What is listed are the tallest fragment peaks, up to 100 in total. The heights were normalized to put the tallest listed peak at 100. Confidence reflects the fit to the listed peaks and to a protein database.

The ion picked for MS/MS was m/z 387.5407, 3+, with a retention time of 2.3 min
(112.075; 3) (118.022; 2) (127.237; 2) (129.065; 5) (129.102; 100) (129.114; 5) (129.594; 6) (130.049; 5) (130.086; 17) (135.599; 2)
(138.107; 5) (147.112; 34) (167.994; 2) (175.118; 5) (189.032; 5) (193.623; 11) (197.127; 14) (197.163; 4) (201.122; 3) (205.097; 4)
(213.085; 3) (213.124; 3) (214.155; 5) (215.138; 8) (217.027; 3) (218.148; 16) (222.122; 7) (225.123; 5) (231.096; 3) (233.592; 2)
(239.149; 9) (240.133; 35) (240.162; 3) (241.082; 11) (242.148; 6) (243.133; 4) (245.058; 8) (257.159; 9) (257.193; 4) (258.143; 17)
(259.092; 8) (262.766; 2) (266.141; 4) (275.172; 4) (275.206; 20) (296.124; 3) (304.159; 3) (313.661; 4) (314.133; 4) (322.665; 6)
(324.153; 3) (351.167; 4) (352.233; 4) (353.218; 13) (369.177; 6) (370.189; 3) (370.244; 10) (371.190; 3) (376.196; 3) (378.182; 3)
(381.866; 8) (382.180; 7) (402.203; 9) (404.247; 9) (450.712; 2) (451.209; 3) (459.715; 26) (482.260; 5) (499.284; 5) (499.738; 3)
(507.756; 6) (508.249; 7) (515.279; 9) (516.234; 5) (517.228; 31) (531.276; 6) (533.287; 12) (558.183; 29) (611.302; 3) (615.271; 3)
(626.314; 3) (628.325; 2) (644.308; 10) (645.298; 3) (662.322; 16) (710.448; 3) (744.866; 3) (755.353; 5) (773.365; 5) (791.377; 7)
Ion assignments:
  129.102 y1-H2O
  129.594 y2-NH3²⁺
  130.086 y1-NH3
  138.107 y2²⁺
  147.112 y1
  193.623 y3-H2O²⁺
  239.149 b2-H2O
  240.133 b2-NH3
  257.159 b2
  257.193 y2-H2O
  258.143 y4-H2O²⁺
  275.206 y2
  322.665 y5-H2O²⁺
  352.233 b3-H2O
  353.218 b3-NH3
  370.244 b3
  371.190 internal-QLE
  381.866 p-NH3³⁺
  404.247 y3
  482.260 b4-NH3
  499.284 b4
  507.756 b8²⁺
  508.249 y8-NH3²⁺
  515.279 y4-H2O
  533.287 y4
  611.302 b5-NH3
  628.325 b5
  645.298 y5-NH3
  773.365 y6-H2O
  791.377 y6
Best hit: KQLEEEEKK - firm
Protein match: M-phase phosphoprotein 6 (MPHOSPH6, Q99547)
Location: 29-37
Protein's organism: Homo sapiens
Measured neutral mass: 1159.600 Da
Residues the ladder does not order: K1-Q2

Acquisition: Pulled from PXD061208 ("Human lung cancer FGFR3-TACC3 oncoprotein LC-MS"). The sample was sourced from Homo sapiens. Sample conditions: strain: A549; material: cell lysate immunoprecipitate; extract: anti-FLAG immunoprecipitation. Digestion protease: trypsin. Instrument = Orbitrap Exploris 480; fragmentation = HCD.